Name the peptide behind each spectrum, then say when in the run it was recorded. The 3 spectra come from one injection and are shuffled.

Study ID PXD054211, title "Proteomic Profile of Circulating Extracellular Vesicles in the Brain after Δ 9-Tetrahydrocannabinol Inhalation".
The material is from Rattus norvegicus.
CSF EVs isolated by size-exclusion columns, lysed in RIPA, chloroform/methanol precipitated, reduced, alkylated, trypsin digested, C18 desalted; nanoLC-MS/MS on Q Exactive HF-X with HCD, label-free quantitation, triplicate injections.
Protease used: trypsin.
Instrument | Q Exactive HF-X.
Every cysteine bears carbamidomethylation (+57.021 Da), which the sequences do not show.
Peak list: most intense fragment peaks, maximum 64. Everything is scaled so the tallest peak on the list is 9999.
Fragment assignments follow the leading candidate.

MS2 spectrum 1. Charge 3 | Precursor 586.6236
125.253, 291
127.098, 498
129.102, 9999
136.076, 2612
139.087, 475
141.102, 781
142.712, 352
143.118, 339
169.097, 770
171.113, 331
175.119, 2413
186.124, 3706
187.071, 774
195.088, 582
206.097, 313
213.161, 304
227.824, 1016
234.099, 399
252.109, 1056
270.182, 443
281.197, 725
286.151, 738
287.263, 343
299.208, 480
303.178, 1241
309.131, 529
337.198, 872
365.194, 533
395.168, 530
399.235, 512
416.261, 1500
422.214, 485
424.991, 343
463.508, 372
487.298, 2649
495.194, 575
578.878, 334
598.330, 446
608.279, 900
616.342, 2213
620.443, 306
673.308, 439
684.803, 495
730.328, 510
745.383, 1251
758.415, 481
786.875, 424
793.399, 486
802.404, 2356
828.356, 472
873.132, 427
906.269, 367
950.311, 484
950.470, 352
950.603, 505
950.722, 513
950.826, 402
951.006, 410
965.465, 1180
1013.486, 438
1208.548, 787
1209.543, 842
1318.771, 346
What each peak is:
175.119,y1 +R
303.178,y2 +Q
416.261,y3 +L
487.298,y4 +A
616.342,y5 +E
745.383,y6 +E
802.404,y7 +G
965.465,y8 +Y
1208.548,y11 +GGE
673.308,y12++ +H
730.328,y14++ +GG
786.875,y15++ +I
186.124,b2 +GK
299.208,b3 +I
793.399,b9
1013.486,b11 +YG
286.151,y2-NH3
399.235,y3-NH3
598.330,y5-H2O
169.097,b2-NH3
281.197,b3-H2O
141.102,b3-H2O++
143.118,int. IG-CO
171.113,int. IG
187.071,int. GE
195.088,int. GH
252.109,int. GGH
309.131,int. GGHG
365.194,int. IGGH
136.076,imm. Y
1209.543,y11 iso1
Sequence: GKIGGHGGEYGEEALQR, 99%
Recorded at 37.8 min

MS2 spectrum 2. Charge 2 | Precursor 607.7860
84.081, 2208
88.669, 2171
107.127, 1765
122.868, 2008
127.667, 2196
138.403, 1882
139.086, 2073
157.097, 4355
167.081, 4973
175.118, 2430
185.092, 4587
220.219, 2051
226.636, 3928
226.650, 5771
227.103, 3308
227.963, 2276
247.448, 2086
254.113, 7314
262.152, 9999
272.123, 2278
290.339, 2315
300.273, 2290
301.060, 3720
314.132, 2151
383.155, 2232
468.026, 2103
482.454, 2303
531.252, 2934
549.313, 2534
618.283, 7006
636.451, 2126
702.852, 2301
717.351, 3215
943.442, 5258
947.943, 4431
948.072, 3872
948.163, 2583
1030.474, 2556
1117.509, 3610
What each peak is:
175.118,y1 +R
262.152,y2 +S
531.252,y5 +GPD
618.283,y6 +S
717.351,y7 +V
943.442,y9 +PE
1030.474,y10 +S
1117.509,y11 +S
185.092,b2 +PS
272.123,b3 +S
167.081,b2-H2O
254.113,b3-H2O
157.097,a2
227.103,int. PE
314.132,int. SPE
Sequence: PSSPEVSGPDSR, 99%
Recorded at 22.6 min

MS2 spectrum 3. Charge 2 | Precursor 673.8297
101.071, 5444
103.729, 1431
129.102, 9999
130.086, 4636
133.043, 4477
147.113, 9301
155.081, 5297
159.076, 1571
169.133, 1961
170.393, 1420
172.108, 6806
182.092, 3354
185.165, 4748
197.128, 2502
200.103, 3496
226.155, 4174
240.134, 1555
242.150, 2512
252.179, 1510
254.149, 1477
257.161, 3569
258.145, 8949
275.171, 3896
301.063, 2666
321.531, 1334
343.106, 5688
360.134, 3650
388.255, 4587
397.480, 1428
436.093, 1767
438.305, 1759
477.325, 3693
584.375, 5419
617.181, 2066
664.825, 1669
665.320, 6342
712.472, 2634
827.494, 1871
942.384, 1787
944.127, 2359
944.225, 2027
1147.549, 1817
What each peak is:
147.113,y1 +K
275.171,y2 +Q
388.255,y3 +L
584.375,y5 +PV
712.472,y6 +K
827.494,y7 +D
1147.549,y9 +CC
200.103,b2 +QA
360.134,b3 +C
129.102,y1-H2O
130.086,y1-NH3
257.161,y2-H2O
258.145,y2-NH3
182.092,b2-H2O
343.106,b3-NH3
617.181,b5-H2O
942.384,b8-NH3
101.071,a1
172.108,a2
664.825,p-H2O++
665.320,p-NH3++
169.133,int. PV-CO
197.128,int. PV
226.155,int. KP
242.150,int. LQ
436.093,int. CCD
438.305,int. KPVL
133.043,imm. C(cam)
Sequence: QACCDKPVLQK, 99%
Recorded at 33.7 min